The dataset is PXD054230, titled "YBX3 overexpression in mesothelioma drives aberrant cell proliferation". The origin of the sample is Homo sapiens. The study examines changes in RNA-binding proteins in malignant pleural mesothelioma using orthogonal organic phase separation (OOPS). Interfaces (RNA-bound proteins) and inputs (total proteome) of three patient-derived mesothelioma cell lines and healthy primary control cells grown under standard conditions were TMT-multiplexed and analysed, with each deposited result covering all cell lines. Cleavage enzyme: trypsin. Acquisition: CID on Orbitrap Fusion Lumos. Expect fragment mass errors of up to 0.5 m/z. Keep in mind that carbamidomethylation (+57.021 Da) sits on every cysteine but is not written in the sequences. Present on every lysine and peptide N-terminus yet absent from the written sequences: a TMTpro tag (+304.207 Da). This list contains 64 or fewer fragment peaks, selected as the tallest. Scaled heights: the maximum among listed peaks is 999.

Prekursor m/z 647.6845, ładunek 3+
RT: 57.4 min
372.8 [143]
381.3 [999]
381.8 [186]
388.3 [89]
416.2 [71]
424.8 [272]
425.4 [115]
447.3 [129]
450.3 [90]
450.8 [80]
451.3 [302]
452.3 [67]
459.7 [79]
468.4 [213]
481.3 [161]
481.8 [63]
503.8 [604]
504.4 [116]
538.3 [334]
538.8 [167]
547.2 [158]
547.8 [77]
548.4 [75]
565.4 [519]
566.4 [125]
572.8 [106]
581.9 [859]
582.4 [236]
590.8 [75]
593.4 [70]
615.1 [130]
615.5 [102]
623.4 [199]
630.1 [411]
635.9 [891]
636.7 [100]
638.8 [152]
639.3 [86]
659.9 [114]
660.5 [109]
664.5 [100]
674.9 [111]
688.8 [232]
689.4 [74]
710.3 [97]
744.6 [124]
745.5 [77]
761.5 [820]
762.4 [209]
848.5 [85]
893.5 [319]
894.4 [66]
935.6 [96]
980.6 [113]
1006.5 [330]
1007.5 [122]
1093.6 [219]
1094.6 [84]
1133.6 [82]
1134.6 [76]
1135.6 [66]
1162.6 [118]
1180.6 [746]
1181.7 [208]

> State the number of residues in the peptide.
Its length is 12 residues.

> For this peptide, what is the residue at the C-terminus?
Lysine [K].

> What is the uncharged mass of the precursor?
Multiplying (m/z − 1.00728) by 3 gives a neutral mass of 1940.032 Da.

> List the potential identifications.
SQEDEISSPVNK
How sure: very strong, 99%
Close rivals: none found

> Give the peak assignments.
381.3 y(4)^2+
424.8 y(5)^2+
451.3 y(1)
452.3 y(1) iso1
468.4 y(6)^2+
503.8 b(6)^2+
538.3 b(7)-H2O^2+
565.4 y(2)
566.4 y(2) iso1
581.9 b(8)-H2O^2+
590.8 b(8)^2+
639.3 b(9)^2+
664.5 y(3)
688.8 b(10)^2+
761.5 y(4)
762.4 y(4) iso1
848.5 y(5)
893.5 b(5)
894.4 b(5) iso1
935.6 y(6)
1006.5 b(6)
1007.5 b(6) iso1
1093.6 b(7)
1094.6 b(7) iso1
1162.6 b(8)-H2O
1180.6 b(8)
1181.7 b(8) iso1